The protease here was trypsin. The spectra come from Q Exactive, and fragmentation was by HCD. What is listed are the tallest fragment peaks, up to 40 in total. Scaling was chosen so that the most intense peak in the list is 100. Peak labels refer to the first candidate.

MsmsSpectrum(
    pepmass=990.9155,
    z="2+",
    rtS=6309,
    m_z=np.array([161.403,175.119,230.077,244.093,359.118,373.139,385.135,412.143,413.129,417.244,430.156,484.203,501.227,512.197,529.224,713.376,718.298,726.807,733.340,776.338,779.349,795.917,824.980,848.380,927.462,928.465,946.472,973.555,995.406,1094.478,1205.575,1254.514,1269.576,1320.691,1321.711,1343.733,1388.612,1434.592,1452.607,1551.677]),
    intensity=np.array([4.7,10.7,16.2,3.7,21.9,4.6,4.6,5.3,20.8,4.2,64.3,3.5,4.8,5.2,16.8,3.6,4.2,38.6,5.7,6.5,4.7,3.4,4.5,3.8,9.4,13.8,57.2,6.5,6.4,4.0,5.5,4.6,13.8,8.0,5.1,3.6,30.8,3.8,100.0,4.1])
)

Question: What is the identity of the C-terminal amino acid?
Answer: R = arginine.

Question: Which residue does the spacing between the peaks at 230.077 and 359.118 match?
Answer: Observed difference: 129.041. Matching residue: glutamate (E). Residue mass: 129.043.

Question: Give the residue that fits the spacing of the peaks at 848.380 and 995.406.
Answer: They sit 147.026 apart, and that matches methionine (M) with oxidation (residue mass 147.035).

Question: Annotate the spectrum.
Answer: 175.119 -> y1, 417.244 -> y3, 733.340 -> y6, 848.380 -> y7, 995.406 -> y8, 1094.478 -> y9, 1254.514 -> y10, 1452.607 -> y12, 726.807 -> y12(2+), 1551.677 -> y13, 776.338 -> y13(2+), 230.077 -> b2, 359.118 -> b3, 430.156 -> b4, 529.224 -> b5, 1388.612 -> y12-CH4SO, 1434.592 -> y12-H2O, 718.298 -> y12-NH3(2+), 412.143 -> b4-H2O, 413.129 -> b4-NH3, 512.197 -> b5-NH3, 501.227 -> a5, 244.093 -> int NE

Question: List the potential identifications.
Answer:
#1 DNEAVPTC(+57.02)VM(+15.99)DSNDLER, very strong, 99%